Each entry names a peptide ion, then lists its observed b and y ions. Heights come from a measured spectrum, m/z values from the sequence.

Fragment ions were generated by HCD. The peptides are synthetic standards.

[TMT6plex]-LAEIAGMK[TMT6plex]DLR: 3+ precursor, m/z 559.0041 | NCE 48
[
1) 175.119		4099 <y1>
2) 288.203		10000 <y2>
3) 343.254		2000 <b1>
4) 403.230		200 <y3>
5) 414.291		1801 <b2>
6) 510.297		100 <y7 2+>
7) 543.334		4099 <b3>
8) 566.839		200 <y8 2+>
9) 656.418		1000 <b4>
10) 666.879		200 <y10 2+>
11) 694.405		400 <b9 2+>
12) 727.455		500 <b5>
13) 784.477		600 <b6>
14) 948.550		200 <y6>
15) 1019.587		300 <y7>
16) 1132.671		100 <y8>
]

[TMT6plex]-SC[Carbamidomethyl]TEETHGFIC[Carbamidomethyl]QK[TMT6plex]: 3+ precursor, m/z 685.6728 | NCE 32
[
1) 317.202		200 <b1>
2) 332.686		500 <y3 2+>
3) 376.276		2200 <y1>
4) 389.228		200 <y4 2+>
5) 477.233		200 <b2>
6) 491.273		100 <y6 2+>
7) 504.334		2100 <y2>
8) 537.740		3101 <b7 2+>
9) 559.803		2200 <y7 2+>
10) 566.251		10000 <b8 2+>
11) 578.281		300 <b3>
12) 610.326		1200 <y8 2+>
13) 639.785		5400 <b9 2+>
14) 664.365		8599 <y3>
15) 674.848		200 <y9 2+>
16) 696.327		2300 <b10 2+>
17) 707.323		1500 <b4>
18) 777.449		4399 <y4>
19) 836.366		3701 <b5>
20) 840.371		400 <b12 2+>
21) 869.908		200 <y12 2+>
22) 924.517		2500 <y5>
23) 937.413		5298 <b6>
24) 981.539		5801 <y6>
25) 1074.472		600 <b7>
26) 1118.598		400 <y7>
27) 1131.494		100 <b8>
28) 1219.646		100 <y8>
29) 1278.562		100 <b9>
]

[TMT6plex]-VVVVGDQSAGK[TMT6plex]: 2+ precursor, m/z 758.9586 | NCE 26
[
1) 329.239		8599 <b1>
2) 376.276		1500 <y1>
3) 428.307		7998 <b2>
4) 433.297		2800 <y2>
5) 495.775		200 <y8 2+>
6) 504.334		1801 <y3>
7) 527.375		9102 <b3>
8) 591.366		2600 <y4>
9) 594.843		300 <y10 2+>
10) 626.444		7700 <b4>
11) 683.465		1400 <b5>
12) 719.425		7798 <y5>
13) 798.492		7500 <b6>
14) 834.452		1899 <y6>
15) 891.473		10000 <y7>
16) 926.551		1400 <b7>
17) 990.542		6899 <y8>
18) 1013.583		900 <b8>
19) 1084.620		1200 <b9>
20) 1089.610		5601 <y9>
21) 1141.641		600 <b10>
22) 1188.679		6299 <y10>
]

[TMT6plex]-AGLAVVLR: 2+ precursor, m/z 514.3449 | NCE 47
[
1) 175.119		7798 <y1>
2) 288.203		1100 <y2>
3) 301.207		1200 <b1>
4) 358.229		2600 <b2>
5) 387.271		500 <y3>
6) 471.313		5200 <b3>
7) 542.350		10000 <b4>
8) 557.377		400 <y5>
9) 641.418		3301 <b5>
10) 727.482		400 <y7>
11) 740.487		400 <b6>
]

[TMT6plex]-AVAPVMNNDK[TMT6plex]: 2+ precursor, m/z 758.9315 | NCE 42
[
1) 301.207		10000 <b1>
2) 376.276		5698 <y1>
3) 400.276		7002 <b2>
4) 471.313		4299 <b3>
5) 491.303		1000 <y2>
6) 568.366		600 <b4>
7) 605.346		800 <y3>
8) 667.434		600 <b5>
9) 719.389		900 <y4>
10) 798.474		200 <b6>
11) 850.429		700 <y5>
12) 1046.550		700 <y7>
]

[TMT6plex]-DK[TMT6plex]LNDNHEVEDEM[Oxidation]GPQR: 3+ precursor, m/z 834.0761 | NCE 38
[
1) 175.119		3899 <y1>
2) 303.178		200 <y2>
3) 345.197		3401 <b1>
4) 351.731		800 <b2 2+>
5) 400.230		1300 <y3>
6) 408.273		500 <b3 2+>
7) 457.252		3401 <y4>
8) 465.295		1300 <b4 2+>
9) 522.808		10000 <b5 2+>
10) 579.830		5200 <b6 2+>
11) 604.287		300 <y5>
12) 648.359		4099 <b7 2+>
13) 702.455		1100 <b2>
14) 712.880		4199 <b8 2+>
15) 733.330		600 <y6>
16) 762.415		1000 <b9 2+>
17) 826.936		600 <b10 2+>
18) 848.357		200 <y7>
19) 884.449		1500 <b11 2+>
20) 929.582		800 <b4>
21) 948.971		300 <b12 2+>
22) 977.399		300 <y8>
23) 1044.609		2700 <b5>
24) 1076.468		500 <y9>
25) 1158.652		2200 <b6>
26) 1205.510		200 <y10>
]

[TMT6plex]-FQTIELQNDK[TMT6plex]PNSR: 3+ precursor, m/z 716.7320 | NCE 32
[
1) 175.119		700 <y1>
2) 262.151		200 <y2>
3) 377.239		900 <b1>
4) 415.756		10000 <y5 2+>
5) 473.247		1400 <y4>
6) 505.297		700 <b2>
7) 530.291		300 <y7 2+>
8) 594.320		300 <y8 2+>
9) 606.345		1000 <b3>
10) 650.862		1700 <y9 2+>
11) 715.383		400 <y10 2+>
12) 719.429		800 <b4>
13) 771.925		400 <y11 2+>
14) 822.449		600 <y12 2+>
15) 830.505		1000 <y5>
16) 838.475		1600 <b10 2+>
17) 848.472		1899 <b5>
18) 886.479		800 <y13 2+>
19) 944.022		200 <b12 2+>
20) 945.531		100 <y6>
21) 961.556		600 <b6>
22) 987.538		900 <b13 2+>
23) 1059.574		300 <y7>
24) 1089.614		200 <b7>
25) 1187.633		200 <y8>
26) 1300.717		200 <y9>
27) 1318.684		1801 <b9>
28) 1429.760		100 <y10>
]

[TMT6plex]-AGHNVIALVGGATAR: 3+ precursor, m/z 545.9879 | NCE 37
[
1) 175.119		600 <y1>
2) 246.156		100 <y2>
3) 248.147		1801 <b3 2+>
4) 305.169		10000 <b4 2+>
5) 354.703		5698 <b5 2+>
6) 358.229		300 <b2>
7) 411.245		1400 <b6 2+>
8) 446.764		1700 <b7 2+>
9) 475.262		500 <y5>
10) 495.288		1899 <b3>
11) 532.284		3000 <y6>
12) 609.331		900 <b4>
13) 631.352		2100 <y7>
14) 708.399		400 <b5>
15) 744.436		1500 <y8>
16) 815.473		2900 <y9>
17) 821.483		100 <b6>
18) 892.520		200 <b7>
19) 928.557		1400 <y10>
20) 1027.626		100 <y11>
]

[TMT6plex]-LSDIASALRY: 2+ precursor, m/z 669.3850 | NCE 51
[
1) 182.081		200 <y1>
2) 338.182		500 <y2>
3) 343.254		1700 <b1>
4) 430.286		900 <b2>
5) 451.266		200 <y3>
6) 522.303		200 <y4>
7) 545.313		10000 <b3>
8) 658.397		2600 <b4>
9) 680.373		200 <y6>
10) 729.434		1600 <b5>
11) 793.457		500 <y7>
12) 816.466		800 <b6>
13) 887.504		100 <b7>
]